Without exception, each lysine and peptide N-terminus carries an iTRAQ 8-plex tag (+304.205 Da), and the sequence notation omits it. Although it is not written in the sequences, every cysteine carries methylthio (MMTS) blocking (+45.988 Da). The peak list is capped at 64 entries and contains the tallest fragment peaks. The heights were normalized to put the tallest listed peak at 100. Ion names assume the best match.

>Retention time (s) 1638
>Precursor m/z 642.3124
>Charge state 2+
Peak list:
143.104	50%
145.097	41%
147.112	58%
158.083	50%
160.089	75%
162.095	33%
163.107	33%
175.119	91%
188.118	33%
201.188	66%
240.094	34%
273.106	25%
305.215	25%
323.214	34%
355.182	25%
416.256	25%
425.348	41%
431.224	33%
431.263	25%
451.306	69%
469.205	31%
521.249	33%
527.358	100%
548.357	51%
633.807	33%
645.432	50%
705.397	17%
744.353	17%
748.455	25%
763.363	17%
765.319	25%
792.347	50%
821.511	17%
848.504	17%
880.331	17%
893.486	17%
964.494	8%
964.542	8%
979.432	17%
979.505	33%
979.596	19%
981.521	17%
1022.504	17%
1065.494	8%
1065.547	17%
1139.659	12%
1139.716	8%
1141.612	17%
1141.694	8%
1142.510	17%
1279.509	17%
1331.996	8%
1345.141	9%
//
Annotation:
* 175.119 = y1
* 305.215 = tag ion
* 521.249 = y4
* 765.319 = y6
Candidates, best first:
#1 VDDESMQR, fairly confident
Formula: C44[13C]7H86N15[15N]O20S
Error: -2.2 ppm
Bonds covered: 3 of 7
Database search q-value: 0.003
Protein: Pre-mRNA-processing-splicing factor 8 (PRPF8, Q6P2Q9)
Location: 1232-1239
Species: Homo sapiens
Order taken from the database: V1-D2, D3-E4, S5-Q7

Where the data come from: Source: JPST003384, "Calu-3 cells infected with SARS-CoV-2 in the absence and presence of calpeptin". The sample derives from Homo sapiens. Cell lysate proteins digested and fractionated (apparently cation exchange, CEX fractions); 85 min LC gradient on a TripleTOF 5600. The sample: strain: Calu-3; material: cells. The protease used was trypsin. Run on TripleTOF 5600.